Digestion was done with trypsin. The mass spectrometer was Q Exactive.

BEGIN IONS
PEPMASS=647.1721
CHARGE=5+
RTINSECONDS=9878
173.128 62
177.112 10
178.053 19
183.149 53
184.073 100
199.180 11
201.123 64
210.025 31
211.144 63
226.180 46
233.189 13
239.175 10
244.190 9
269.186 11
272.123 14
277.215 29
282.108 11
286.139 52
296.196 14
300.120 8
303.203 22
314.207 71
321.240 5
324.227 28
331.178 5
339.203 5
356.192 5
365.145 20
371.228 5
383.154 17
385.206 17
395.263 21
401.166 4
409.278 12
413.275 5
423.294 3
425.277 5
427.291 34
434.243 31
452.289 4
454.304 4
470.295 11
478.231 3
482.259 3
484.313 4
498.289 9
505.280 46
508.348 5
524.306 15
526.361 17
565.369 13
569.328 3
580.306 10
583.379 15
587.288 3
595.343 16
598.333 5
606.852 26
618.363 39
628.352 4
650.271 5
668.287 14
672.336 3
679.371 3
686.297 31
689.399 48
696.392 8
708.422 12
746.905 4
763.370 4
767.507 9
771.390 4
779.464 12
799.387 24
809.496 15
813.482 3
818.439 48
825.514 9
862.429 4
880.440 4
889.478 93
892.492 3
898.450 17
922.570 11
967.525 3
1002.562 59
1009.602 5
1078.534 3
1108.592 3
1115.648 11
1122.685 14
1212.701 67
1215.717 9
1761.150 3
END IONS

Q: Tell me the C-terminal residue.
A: Lysine (K).

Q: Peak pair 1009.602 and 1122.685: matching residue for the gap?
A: Observed difference: 113.083. Matching residue: leucine or isoleucine (L/I). Residue mass: 113.084.

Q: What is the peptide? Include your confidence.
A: SLILVGLAQNLPDSTLGDLVPLIAEALAMGVK
Chance of being right: 99%

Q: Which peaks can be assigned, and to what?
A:
| m/z | ion |
|---|---|
| 889.48 | y9 |
| 314.21 | b3 |
| 1212.70 | y12 |
| 201.12 | b2 |
| 211.14 | int LP |
| 173.13 | a2 |
| 1002.56 | y10 |
| 183.15 | int LP-CO |
| 286.14 | int LGD |
| 818.44 | y8 |
| 689.40 | y7 |
| 505.28 | y5 |
| 618.36 | y6 |
| 427.29 | b4 |
| 434.24 | y4 |
| 324.23 | int PLI |
| 606.85 | y12^2 |
| 303.20 | y3 |
| 395.26 | int PLIA |
| 526.36 | b5 |
| 385.21 | int GDLV |
| 595.34 | int PLIAEA |
| 524.31 | int PLIAE |
| 583.38 | b6 |
| 272.12 | int AEA |
| 296.20 | b3-H2O |
| 1122.69 | b11 |
| 565.37 | b6-H2O |
| 409.28 | b4-H2O |
| 1115.65 | y11 |
| 282.11 | int PDS-H2O |
| 767.51 | b8 |
| 300.12 | int PDS |
| 508.35 | b5-H2O |
| 1009.60 | b10 |
| 356.19 | int QNL |
| 401.17 | int PDST |
| 423.29 | int LVPL |

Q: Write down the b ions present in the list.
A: b2, b3, b4, b5, b6, b8, b10 and b11.